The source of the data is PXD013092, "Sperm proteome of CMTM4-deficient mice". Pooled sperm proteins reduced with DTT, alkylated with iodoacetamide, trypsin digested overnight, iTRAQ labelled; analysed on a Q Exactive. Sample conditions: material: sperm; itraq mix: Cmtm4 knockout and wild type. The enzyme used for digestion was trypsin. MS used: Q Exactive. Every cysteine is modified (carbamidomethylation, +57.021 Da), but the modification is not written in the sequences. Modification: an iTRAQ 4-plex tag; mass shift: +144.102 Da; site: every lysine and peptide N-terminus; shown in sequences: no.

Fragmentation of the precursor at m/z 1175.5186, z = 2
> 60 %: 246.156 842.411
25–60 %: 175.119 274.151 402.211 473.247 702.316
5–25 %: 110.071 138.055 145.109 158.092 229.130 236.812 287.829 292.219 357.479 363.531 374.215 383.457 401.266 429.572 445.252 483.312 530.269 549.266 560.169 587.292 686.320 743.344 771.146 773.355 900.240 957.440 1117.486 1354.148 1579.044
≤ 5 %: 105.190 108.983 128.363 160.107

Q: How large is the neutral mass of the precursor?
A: 2349.023 Da. Working: subtract the proton mass 1.00728 from the m/z, then multiply by 2.

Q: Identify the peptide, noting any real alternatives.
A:
1. EQAGGDATENFEDVGHSTDAR (confidence 99%)

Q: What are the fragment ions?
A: 175.12 y1 +R; 246.16 y2 +A; 549.27 y5 +STD; 686.32 y6 +H; 743.34 y7 +G; 842.41 y8 +V; 957.44 y9 +D; 274.15 b1 +E; 402.21 b2 +Q; 473.25 b3 +A; 530.27 b4 +G; 587.29 b5 +G; 702.32 b6 +D; 773.36 b7 +A; 1117.49 b10 +TEN; 158.09 y1-NH3; 229.13 y2-NH3; 374.22 a2; 445.25 a3; 110.07 Imm-H; 145.11 cleaved tag